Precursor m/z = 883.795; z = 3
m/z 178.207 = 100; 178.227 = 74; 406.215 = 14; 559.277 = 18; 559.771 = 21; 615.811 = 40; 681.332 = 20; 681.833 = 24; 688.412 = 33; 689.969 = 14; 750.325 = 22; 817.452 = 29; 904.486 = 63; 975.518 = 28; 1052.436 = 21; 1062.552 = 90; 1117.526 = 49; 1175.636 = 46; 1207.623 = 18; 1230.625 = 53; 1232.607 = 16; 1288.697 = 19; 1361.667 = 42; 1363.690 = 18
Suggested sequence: IFYHPETTQLMILSASEATVK(+114.04)R 0.90
PTMs: a diglycine remnant of ubiquitin on K21
Monoisotopic mass: 2648.3632 Da
Cleavages seen: 9 of 21
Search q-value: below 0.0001
Source protein: RNA-binding protein FXR1 (FXR1, P51114)
Location: 159-180
Peaks accounted for: 1062.55 y(9), 904.49 y(7), 1230.63 b(10), 1117.53 b(9), 1175.64 y(10), 1361.67 b(11), 615.81 b(10)++, 688.41 y(5), 817.45 y(6), 975.52 y(8), 681.83 b(11)++ iso1, 681.33 b(11)++, 1288.70 y(11), 559.28 b(9)++, 406.22 b(3)-H2O

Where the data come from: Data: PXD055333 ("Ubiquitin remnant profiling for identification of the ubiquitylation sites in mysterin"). Source organism: Homo sapiens. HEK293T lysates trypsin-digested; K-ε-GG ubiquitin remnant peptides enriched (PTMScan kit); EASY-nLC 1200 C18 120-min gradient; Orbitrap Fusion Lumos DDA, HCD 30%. Recorded for this sample: strain: HEK293T; material: cells; genotype: mysterin wild type overexpression; extract: K-ε-GG ubiquitin remnant peptide enrichment. Proteolysis: trypsin. Setup: Orbitrap Fusion Lumos, HCD.